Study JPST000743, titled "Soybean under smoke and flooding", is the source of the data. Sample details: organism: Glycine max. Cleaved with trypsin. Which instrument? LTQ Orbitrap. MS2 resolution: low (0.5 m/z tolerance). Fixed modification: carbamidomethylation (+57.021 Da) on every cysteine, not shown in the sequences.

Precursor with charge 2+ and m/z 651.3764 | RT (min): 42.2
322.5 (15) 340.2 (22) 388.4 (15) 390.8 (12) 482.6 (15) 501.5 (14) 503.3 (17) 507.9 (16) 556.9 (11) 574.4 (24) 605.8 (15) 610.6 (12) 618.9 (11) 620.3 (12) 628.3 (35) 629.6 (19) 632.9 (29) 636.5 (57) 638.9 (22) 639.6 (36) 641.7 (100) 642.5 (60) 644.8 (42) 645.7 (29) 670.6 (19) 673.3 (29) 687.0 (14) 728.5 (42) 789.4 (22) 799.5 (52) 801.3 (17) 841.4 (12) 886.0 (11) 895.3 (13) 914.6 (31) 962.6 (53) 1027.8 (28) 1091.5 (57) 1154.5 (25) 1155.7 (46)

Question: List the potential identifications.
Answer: PLEYAVQLIQK
Confidence: confident, 99%

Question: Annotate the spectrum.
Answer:
388.4: y3
501.5: y4
629.6: y5
728.5: y6
799.5: y7
962.6: y8
1091.5: y9
340.2: b3
503.3: b4
574.4: b5
673.3: b6
801.3: b7
914.6: b8
1027.8: b9
1155.7: b10
642.5: p-H2O²⁺

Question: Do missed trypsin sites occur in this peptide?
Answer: Missed cleavages: none.